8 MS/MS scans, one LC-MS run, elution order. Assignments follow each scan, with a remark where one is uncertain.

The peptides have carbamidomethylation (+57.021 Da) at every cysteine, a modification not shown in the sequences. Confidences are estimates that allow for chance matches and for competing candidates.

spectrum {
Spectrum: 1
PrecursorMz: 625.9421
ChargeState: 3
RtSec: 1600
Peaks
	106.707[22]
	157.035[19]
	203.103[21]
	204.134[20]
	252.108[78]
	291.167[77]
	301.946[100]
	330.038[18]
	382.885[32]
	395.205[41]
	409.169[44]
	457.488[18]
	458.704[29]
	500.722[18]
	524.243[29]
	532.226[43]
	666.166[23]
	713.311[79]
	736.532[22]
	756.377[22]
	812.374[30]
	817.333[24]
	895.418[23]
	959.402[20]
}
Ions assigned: 204.134 [y2], 291.167 [y3], 713.311 [y7], 812.374 [y8], 959.402 [y9], 252.108 [b2], 817.333 [b7], 409.169 [b7++], 458.704 [b8++], 532.226 [b9++], 895.418 [y9-CH4SO]
Possible identities:
* NHNGHQEVM(ox)VGYSDSGK as its M+1 isotope, 0.90

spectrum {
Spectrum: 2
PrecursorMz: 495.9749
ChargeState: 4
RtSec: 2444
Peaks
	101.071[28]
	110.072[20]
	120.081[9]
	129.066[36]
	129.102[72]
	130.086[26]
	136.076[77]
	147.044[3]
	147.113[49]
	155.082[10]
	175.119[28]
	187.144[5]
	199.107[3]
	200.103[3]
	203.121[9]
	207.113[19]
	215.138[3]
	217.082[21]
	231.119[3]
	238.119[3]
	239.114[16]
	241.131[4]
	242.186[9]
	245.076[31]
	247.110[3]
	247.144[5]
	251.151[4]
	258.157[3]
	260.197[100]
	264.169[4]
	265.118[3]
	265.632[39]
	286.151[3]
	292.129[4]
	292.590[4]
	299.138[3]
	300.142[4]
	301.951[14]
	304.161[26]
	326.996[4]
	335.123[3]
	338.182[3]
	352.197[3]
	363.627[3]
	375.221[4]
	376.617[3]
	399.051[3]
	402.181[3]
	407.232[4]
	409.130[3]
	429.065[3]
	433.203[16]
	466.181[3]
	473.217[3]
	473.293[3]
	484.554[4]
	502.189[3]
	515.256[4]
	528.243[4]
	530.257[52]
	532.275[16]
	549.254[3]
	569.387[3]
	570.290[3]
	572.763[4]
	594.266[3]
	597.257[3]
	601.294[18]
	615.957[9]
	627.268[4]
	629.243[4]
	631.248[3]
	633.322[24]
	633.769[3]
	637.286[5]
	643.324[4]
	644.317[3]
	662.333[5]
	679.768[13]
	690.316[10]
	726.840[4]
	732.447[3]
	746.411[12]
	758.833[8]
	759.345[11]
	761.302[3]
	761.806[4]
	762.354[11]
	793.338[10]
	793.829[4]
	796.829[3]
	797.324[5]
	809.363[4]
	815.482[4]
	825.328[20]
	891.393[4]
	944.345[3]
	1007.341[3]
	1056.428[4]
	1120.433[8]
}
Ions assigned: 147.113 [y1], 260.197 [y2], 375.221 [y3], 633.769 [y10++], 690.316 [y11++], 758.833 [y12++], 809.363 [y13++], 594.266 [y14+++], 129.066 [b2], 200.103 [b3], 129.102 [y1-H2O], 130.086 [y1-NH3], 242.186 [y2-H2O], 726.840 [y12-CH4SO++], 101.071 [a2], 292.129 [internal-GAY], 352.197 [internal-THL], 402.181 [internal-YTH], 473.217 [internal-AYTH], 502.189 [internal-DRDD], 110.072 [Imm-H], 136.076 [Imm-Y]
Possible identities:
* AGAYTHLM(ox)NDEDRDDLK as its M+1 isotope, 0.99

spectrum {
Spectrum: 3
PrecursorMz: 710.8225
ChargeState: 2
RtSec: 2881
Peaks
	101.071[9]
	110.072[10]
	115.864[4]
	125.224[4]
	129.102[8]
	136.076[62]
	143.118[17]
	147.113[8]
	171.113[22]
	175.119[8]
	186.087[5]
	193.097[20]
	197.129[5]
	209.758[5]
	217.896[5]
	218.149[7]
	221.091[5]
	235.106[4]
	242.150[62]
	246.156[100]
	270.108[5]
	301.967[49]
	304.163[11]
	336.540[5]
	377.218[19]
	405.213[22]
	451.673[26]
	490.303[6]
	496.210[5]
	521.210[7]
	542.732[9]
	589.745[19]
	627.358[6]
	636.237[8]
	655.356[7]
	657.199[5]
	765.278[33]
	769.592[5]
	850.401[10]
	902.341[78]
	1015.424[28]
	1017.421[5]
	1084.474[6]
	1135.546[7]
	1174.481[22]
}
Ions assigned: 175.119 [y1], 246.156 [y2], 521.210 [y4], 636.237 [y5], 765.278 [y6], 902.341 [y7], 451.673 [y7++], 1015.424 [y8], 589.745 [y9++], 171.113 [b2], 242.150 [b3], 405.213 [b4], 655.356 [b6], 1174.481 [b10], 143.118 [a2], 377.218 [a4], 627.358 [a6], 235.106 [internal-AY], 110.072 [Imm-H], 136.076 [Imm-Y]
Possible identities:
* GLAYLHEDCDAR as its M+1 isotope, 0.99

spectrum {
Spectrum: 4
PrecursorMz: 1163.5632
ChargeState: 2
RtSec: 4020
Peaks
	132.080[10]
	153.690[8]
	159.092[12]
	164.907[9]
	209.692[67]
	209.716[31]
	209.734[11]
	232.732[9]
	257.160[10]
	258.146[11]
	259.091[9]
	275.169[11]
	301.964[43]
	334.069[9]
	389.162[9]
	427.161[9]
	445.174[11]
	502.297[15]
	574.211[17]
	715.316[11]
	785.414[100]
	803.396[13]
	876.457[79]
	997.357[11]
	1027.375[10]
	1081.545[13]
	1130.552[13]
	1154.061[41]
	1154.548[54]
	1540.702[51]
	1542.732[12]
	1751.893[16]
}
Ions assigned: 275.169 [y2], 502.297 [y4], 785.414 [y7], 1751.893 [y15], 876.457 [y15++], 259.091 [b2], 445.174 [b3], 574.211 [b4], 1540.702 [b12], 257.160 [y2-H2O], 258.146 [y2-NH3], 427.161 [b3-H2O], 1154.061 [prec-H2O++], 1154.548 [prec-NH3++], 159.092 [Imm-W]
Possible identities:
* EEWEPPQERPYVPGENLQK as its M+1 isotope, 0.90

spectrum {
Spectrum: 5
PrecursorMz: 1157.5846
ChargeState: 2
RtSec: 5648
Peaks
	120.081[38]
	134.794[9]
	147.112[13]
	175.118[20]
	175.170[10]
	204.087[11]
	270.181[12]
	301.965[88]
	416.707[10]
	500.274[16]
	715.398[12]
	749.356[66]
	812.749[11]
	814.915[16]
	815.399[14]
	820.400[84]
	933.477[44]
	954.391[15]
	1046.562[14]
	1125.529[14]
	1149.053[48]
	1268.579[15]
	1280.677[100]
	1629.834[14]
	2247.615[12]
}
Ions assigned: 175.118 [y1], 749.356 [y6], 820.400 [y7], 933.477 [y8], 1046.562 [y9], 1280.677 [y11], 814.915 [y14++], 270.181 [b2], 500.274 [b4], 1268.579 [b11], 1149.053 [prec-NH3++]
Possible identities:
* (carb)-LITEADGYQPHLIAPEQGYR, 0.40

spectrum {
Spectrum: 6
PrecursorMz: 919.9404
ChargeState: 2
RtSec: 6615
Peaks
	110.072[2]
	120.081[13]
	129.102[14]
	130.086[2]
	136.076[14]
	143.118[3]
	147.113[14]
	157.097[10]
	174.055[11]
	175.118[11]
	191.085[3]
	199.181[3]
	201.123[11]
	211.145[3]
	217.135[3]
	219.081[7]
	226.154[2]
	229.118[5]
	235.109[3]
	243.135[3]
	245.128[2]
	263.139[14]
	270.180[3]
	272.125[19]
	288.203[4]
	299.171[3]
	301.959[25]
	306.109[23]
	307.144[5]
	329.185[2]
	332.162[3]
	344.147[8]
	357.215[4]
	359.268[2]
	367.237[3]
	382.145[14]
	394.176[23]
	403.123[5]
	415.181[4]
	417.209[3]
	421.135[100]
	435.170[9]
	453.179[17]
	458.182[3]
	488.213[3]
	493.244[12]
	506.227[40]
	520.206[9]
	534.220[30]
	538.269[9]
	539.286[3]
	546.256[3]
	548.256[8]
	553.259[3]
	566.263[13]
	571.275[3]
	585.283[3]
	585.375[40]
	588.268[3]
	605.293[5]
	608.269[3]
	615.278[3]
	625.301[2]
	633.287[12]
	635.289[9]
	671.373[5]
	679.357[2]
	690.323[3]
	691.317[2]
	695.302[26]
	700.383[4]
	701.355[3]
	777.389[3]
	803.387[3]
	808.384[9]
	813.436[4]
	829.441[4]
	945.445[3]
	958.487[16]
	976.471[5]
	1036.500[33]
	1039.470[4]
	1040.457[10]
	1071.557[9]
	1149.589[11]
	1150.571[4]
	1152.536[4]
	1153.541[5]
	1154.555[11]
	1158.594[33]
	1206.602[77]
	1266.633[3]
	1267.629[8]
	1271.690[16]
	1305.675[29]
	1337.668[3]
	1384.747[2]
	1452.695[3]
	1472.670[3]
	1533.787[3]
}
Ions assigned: 147.113 [y1], 307.144 [y2], 394.176 [y3], 493.244 [y4], 608.269 [y5], 695.302 [y6], 808.384 [y7], 1036.500 [y9], 1149.589 [y10], 1206.602 [y11], 1305.675 [y12], 1533.787 [y14], 306.109 [b2], 421.135 [b3], 534.220 [b4], 633.287 [b5], 803.387 [b7], 129.102 [y1-H2O], 130.086 [y1-NH3], 403.123 [b3-H2O], 615.278 [b5-H2O], 506.227 [a4], 605.293 [a5], 157.097 [internal-VG], 201.123 [internal-IS], 229.118 [internal-DI], 270.180 [internal-IVG], 546.256 [internal-W(diox)DIV]
Possible identities:
* SW(diox)DIVGIDLISDVSCK, 0.80
* SW(diox)DIVGLDLISDVSCK, 0.05
The I/L forms fit the peaks equally well.

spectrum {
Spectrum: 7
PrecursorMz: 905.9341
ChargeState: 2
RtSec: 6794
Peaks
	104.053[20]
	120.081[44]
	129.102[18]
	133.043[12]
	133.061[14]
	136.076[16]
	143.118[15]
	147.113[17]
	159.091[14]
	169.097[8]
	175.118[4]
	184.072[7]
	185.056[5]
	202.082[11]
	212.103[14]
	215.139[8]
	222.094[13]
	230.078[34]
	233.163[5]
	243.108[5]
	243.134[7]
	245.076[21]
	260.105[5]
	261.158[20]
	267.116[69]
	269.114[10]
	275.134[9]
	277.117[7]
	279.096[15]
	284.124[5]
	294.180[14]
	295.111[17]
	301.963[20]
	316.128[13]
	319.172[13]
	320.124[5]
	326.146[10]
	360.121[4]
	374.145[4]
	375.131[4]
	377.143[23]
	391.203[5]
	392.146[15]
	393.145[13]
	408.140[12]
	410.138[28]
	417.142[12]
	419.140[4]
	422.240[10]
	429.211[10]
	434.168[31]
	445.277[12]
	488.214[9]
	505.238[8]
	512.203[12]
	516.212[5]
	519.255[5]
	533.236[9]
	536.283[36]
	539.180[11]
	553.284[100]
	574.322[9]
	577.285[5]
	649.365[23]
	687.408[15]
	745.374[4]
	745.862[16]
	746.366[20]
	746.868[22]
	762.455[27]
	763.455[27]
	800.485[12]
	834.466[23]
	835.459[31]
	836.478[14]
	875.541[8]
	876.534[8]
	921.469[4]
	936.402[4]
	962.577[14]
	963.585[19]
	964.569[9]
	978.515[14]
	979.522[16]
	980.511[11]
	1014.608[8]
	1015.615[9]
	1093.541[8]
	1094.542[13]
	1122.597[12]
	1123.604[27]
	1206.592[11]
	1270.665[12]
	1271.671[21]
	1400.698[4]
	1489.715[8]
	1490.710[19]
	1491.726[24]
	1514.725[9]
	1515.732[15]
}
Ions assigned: 147.113 [y1], 294.180 [y2], 422.240 [y3], 536.283 [y4], 649.365 [y5], 762.455 [y6], 875.541 [y7], 1122.597 [y9], 295.111 [b2], 410.138 [b3], 539.180 [b4], 129.102 [y1-H2O], 519.255 [y4-NH3], 553.284 [y9-NH3++], 267.116 [a2], 392.146 [internal-DEF], 408.140 [internal-YDE], 104.053 [Imm-M], 120.081 [Imm-F], 133.043 [Imm-C(cam)], 136.076 [Imm-Y], 763.455 [y6 isotope], 1123.604 [y9 isotope]
Possible identities:
* MYDEFCSILLNQFK as its M+3 isotope, 0.99

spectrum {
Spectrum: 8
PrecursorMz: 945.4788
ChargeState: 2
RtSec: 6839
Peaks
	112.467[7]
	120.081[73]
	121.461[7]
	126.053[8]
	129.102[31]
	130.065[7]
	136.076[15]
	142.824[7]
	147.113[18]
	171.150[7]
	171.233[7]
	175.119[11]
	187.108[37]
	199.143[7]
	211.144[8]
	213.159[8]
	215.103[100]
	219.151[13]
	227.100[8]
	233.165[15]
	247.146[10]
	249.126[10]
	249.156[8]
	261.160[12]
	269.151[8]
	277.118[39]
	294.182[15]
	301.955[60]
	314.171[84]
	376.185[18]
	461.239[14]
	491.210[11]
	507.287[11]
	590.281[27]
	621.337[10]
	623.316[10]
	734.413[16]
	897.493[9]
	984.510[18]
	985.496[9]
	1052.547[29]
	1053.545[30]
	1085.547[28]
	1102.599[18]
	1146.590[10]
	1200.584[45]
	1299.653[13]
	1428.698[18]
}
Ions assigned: 147.113 [y1], 294.182 [y2], 507.287 [y4], 621.337 [y5], 734.413 [y6], 897.493 [y7], 984.510 [y8], 1085.547 [y9], 1200.584 [y10], 1299.653 [y11], 1428.698 [y12], 215.103 [b2], 314.171 [b3], 461.239 [b4], 590.281 [b5], 129.102 [y1-H2O], 187.108 [a2], 171.150 [internal-VV-CO], 199.143 [internal-VV], 219.151 [internal-VF-CO], 247.146 [internal-VF], 277.118 [internal-FE], 376.185 [internal-VFE], 491.210 [internal-FEVD], 120.081 [Imm-F], 136.076 [Imm-Y]
Possible identities:
* DVVFEVDTSYLNNVFK as its M+1 isotope, 0.99

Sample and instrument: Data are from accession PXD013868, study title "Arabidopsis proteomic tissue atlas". The sample was prepared from Arabidopsis thaliana. Conditions of this sample: strain: Columbia-0; genotype: wild type. Enzymatic digestion was performed using trypsin. Recorded with HCD fragmentation (instrument: Q Exactive HF).